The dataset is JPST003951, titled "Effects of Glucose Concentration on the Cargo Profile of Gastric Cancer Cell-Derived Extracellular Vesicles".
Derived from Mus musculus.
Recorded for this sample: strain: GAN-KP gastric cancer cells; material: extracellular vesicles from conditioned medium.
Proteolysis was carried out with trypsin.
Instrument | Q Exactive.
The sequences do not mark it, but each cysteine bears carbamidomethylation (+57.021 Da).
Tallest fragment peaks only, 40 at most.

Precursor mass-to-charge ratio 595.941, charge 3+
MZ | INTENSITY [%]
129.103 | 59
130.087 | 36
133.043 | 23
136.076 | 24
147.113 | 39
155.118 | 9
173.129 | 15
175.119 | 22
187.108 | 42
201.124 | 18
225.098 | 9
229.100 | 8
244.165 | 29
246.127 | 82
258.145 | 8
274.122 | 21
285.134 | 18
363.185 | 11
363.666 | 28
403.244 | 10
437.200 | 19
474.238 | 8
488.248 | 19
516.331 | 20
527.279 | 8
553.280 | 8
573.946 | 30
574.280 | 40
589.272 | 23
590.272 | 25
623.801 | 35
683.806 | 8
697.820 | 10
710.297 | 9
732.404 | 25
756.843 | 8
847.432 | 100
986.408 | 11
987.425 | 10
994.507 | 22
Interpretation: CLFNHKFEESMSEK
Est. probability: 90%
Mods: only the fixed ones; Formula: C77H116N20O25S2; Calculated mass: 1784.7862 Da; Bonds covered: 6 of 13; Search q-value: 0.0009; Taxon: Mus musculus; Residues whose order the peaks leave open: C1-L2, F3-K6, E9-M11, S12-E13
Marked peaks: y1 +K (147.11), y3 +SE (363.19), y6 +ESM (710.30), y8 +FE (986.41), y12 2+ (756.84), b2 +CL (274.12), b7 2+ (474.24), y1-H2O (129.10), y1-NH3 (130.09), y2-H2O (258.15), a1 (133.04), a2 (246.13), prec-NH3 3+ (590.27)